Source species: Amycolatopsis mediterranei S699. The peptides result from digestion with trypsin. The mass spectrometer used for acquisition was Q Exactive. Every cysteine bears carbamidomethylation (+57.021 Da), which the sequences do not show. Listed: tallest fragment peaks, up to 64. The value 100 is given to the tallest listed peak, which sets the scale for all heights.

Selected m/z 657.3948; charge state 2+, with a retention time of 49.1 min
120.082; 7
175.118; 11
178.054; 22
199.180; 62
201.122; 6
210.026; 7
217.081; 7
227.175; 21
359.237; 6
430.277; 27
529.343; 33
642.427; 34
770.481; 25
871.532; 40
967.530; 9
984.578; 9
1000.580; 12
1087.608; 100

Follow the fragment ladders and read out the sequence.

A neutral mass of 1312.775 Da follows from the precursor at m/z 657.3948 with charge 2+.

The y series is read from the C-terminus and starts from water plus a proton (19.018):
y1 175.118: +156.100 = R
y3 359.237: +184.119 = possibly A + L/I (order not shown)
y4 430.277: +71.040 = A
y5 529.343: +99.066 = V
y6 642.427: +113.084 = L/I
y7 770.481: +128.054 = Q
y8 871.532: +101.051 = T
y9 1000.580: +129.048 = E
y10 1087.608: +87.028 = S
Beyond the last y ion, up to the whole peptide (MH+): 226.17 = a gap consistent with L/I + L/I

These steps get as far as [gap 226.17]SETQLVA[gap 184.119]R, leaving the gaps open. Each L may be isoleucine.

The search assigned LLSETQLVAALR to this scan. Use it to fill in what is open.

LL accounts for the 226.17 gap (calc. 226.168).
AL accounts for the 184.119 gap (calc. 184.121).
The whole peptide comes to 1312.771 Da, against 1312.775 measured.

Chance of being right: 99%
Fragment ions:
  175.118 y1 +R
  359.237 y3 +AL
  430.277 y4 +A
  529.343 y5 +V
  642.427 y6 +L
  770.481 y7 +Q
  871.532 y8 +T
  1000.580 y9 +E
  1087.608 y10 +S
  227.175 b2 +LL
  199.180 a2
  201.122 internal-LS
  217.081 internal-SE